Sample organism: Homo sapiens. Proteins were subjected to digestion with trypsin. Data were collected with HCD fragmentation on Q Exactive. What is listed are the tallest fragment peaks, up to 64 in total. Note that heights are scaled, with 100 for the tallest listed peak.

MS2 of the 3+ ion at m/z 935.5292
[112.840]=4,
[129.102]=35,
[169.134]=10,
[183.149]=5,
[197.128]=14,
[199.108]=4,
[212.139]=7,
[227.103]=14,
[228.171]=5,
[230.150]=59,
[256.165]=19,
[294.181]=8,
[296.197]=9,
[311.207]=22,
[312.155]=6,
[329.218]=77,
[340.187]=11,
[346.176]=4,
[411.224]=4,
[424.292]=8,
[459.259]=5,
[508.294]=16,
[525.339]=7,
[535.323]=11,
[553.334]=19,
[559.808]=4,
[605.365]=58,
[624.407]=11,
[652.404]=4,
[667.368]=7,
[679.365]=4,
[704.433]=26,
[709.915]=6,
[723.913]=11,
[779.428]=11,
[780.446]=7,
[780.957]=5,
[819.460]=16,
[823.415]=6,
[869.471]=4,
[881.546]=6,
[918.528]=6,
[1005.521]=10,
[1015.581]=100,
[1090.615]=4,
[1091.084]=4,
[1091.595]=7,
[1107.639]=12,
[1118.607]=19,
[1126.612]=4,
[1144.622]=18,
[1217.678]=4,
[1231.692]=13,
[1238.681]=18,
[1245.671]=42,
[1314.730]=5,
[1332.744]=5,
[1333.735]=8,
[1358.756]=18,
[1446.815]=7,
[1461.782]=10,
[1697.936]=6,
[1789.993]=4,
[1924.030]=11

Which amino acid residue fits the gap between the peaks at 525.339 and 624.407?
It works out to 99.068, which fits valine (V) (residue mass 99.068).

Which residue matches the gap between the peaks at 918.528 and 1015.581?
A gap of 97.053 fits proline (P), residue mass 97.053.

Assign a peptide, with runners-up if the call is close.
TKVPVVKEPEPEIITEPVDVPTFLK
Confidence: very high

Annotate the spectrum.
129.102 is y1-H2O, 169.134 is int. VP-CO, 197.128 is int. VP, 199.108 is int. PT, 212.139 is b2-H2O, 227.103 is int. EP, 228.171 is int. KV, 230.150 is b2, 294.181 is y5-H2O(2+), 296.197 is int. VPV, 311.207 is b3-H2O, 312.155 is int. PVD, 329.218 is b3, 340.187 is int. PEI, 346.176 is int. PTF, 411.224 is int. PVDV, 424.292 is int. KVPV, 459.259 is int. PTFL, 508.294 is y9(2+), 525.339 is b5, 553.334 is int. PVVKE, 605.365 is y5, 624.407 is b6, 667.368 is b12(2+), 679.365 is int. PEPEII, 704.433 is y6, 723.913 is b13(2+), 819.460 is y7, 881.546 is b8, 918.528 is y8, 1015.581 is y9, 1090.615 is b10-NH3, 1091.084 is y19(2+), 1091.595 is b20-H2O(2+), 1107.639 is b10, 1126.612 is y10-H2O, 1144.622 is y10, 1238.681 is y22(2+), 1245.671 is y11, 1333.735 is b12, 1358.756 is y12, 1446.815 is b13, 1697.936 is y15, 1789.993 is b16, 1924.030 is y17